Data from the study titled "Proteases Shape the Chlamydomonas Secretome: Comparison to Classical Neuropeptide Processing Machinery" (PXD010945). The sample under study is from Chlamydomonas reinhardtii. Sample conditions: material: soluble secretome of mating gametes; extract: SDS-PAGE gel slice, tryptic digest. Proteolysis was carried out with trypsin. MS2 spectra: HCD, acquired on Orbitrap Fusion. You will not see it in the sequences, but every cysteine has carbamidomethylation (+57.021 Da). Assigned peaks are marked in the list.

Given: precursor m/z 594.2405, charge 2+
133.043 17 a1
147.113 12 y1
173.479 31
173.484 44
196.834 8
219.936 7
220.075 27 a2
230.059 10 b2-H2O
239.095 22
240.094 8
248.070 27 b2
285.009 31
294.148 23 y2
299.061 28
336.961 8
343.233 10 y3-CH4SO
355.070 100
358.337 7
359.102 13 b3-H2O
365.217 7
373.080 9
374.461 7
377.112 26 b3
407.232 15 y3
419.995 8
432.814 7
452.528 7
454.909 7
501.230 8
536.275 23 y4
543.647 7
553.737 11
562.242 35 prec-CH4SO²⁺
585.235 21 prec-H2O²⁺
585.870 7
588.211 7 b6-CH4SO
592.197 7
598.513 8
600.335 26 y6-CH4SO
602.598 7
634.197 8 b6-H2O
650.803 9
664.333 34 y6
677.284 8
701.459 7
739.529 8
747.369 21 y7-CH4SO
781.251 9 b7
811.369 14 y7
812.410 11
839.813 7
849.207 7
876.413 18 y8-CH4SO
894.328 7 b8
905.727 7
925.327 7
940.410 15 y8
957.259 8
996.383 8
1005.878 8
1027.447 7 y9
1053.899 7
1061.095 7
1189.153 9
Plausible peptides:
#1 CSEM[Oxidation]GAELM[Oxidation]K, 0.99
Modified residues: oxidation on M4 and oxidation on M9
Precursor error: -0.3 ppm
Bonds covered: 8 of 9
Protein match: 3-isopropylmalate dehydrogenase (CHLRE_07g325400v5, A8I7N8)
Location: 389-398
Protein's organism: Chlamydomonas reinhardtii
Measured neutral mass: 1186.466 Da